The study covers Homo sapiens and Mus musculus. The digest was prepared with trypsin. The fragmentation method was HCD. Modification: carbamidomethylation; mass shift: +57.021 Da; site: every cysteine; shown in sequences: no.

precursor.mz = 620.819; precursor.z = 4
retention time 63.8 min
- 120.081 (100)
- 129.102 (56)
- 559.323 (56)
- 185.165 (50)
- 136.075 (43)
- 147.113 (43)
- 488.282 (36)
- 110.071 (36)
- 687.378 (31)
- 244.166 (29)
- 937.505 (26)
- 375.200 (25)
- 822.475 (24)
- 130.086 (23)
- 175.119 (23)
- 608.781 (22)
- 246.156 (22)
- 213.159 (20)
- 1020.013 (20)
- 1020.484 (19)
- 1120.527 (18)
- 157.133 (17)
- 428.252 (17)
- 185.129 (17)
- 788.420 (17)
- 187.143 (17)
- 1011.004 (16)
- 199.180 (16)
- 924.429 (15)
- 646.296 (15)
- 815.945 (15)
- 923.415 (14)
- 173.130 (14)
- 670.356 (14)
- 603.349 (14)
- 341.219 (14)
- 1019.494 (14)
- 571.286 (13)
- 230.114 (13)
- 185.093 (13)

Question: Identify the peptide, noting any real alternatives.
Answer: {"LVQTPLTDRCYLTMTQALEAR": 0.99}

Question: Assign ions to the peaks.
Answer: 136.075 imm. Y; 175.119 y1; 185.165 a2; 213.159 b2; 246.156 y2; 341.219 b3; 375.200 y3; 488.282 y4; 559.323 y5; 670.356 y6-NH3; 687.378 y6; 788.420 y7; 1011.004 y17-H2O(2+); 1020.013 y17(2+)